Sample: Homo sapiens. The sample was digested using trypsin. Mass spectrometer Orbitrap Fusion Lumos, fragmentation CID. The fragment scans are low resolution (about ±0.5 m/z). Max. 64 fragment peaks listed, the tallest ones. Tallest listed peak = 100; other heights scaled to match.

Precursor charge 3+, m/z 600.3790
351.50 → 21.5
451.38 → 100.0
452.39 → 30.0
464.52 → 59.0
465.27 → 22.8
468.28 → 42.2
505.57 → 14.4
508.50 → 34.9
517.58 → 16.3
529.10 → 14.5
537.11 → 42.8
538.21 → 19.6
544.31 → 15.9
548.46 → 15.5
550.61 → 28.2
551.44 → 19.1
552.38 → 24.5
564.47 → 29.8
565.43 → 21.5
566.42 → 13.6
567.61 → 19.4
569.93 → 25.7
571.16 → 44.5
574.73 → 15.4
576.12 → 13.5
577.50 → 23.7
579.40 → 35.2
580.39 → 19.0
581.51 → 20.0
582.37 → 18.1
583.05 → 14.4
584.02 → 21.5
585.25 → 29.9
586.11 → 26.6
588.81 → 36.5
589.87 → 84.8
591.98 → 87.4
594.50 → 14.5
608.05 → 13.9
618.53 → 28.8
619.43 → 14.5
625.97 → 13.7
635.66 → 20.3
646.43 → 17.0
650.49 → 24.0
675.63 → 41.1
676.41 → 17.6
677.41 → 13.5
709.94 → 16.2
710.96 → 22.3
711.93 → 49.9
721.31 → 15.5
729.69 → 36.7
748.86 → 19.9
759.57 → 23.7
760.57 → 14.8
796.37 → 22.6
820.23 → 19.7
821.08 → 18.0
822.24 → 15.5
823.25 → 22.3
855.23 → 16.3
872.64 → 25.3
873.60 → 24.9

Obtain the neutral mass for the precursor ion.
Mass (neutral) 1798.115 Da, computed as (m/z − 1.00728) × 3.

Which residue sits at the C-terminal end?
Lysine, symbol K.

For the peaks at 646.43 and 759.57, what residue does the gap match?
For a gap of 113.14, the match is leucine or isoleucine (L/I), with residue mass 113.08.

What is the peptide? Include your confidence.
[TMTpro]-IVEILPEHLK[TMTpro]
Est. probability: 98%

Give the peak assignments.
451.38: y1+
452.39: y1+ isotope
464.52: y5++
564.47: y2+
577.50: y7++
618.53: b8++ or a3+
646.43: b3+
759.57: b4+
760.57: b4+ isotope
872.64: b5+

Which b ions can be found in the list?
b3, b4 and b5.